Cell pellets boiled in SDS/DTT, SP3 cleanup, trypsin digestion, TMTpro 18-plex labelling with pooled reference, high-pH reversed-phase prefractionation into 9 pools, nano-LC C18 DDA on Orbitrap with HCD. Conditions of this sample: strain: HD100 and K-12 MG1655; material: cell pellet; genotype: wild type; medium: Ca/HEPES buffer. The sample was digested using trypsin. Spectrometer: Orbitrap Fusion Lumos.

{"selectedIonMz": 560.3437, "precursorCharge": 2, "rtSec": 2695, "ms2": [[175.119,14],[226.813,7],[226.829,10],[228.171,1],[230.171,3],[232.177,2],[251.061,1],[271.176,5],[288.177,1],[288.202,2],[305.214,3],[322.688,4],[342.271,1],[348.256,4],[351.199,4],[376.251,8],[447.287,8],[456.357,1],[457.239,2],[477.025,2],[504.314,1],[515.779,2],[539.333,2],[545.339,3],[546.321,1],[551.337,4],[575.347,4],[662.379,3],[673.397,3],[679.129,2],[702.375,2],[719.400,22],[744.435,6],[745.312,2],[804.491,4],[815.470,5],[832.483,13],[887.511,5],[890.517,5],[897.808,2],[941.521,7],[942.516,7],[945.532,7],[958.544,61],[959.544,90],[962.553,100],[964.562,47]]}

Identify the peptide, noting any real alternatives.
[+304.2071]-AAQSGLLR
Chance of being right: 0.99

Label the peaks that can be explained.
719.400 b(5)
175.119 y(1)
832.483 b(6)
447.287 b(2)
376.251 b(1)
744.435 y(7)
271.176 y(2)-NH3
575.347 b(3)
804.491 a(6)
348.256 a(1)
551.337 precursor-H2O++
662.379 b(4)
673.397 y(6)
305.214 whole tag
545.339 y(5)
288.202 y(2)
702.375 b(5)-NH3

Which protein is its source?
Uncharacterized protein (Bd2132, Q6ML85), residues 122 to 129.

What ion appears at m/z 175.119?
You are looking at y(1) at m/z 175.119, which corresponds to the last residue (R), charge 1+.